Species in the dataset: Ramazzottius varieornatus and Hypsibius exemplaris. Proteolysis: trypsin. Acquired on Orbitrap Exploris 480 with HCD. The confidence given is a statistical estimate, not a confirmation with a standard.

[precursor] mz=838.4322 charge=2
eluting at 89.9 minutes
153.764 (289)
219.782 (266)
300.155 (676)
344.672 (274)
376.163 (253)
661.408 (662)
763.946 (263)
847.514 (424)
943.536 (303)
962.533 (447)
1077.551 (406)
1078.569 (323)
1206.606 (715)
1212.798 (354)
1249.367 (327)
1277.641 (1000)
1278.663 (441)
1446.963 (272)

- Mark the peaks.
  300.155 (b3), 661.408 (y5), 847.514 (y7), 962.533 (y8), 1077.551 (y9), 1206.606 (y10), 1277.641 (y11)

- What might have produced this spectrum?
  LADVAEDDSVPLYIR
Reliability: 99%
Alternative assignments: none in contention

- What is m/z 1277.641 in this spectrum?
  The peak at m/z 1277.641 is the ion y11, which here means the last 11 residues (AEDDSVPLYIR), charge 1+.

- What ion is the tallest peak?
  The ion at m/z 1277.641 is y11, corresponding to the last 11 residues (AEDDSVPLYIR), charge 1+.

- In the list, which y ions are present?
  y5, y7, y8, y9, y10 and y11.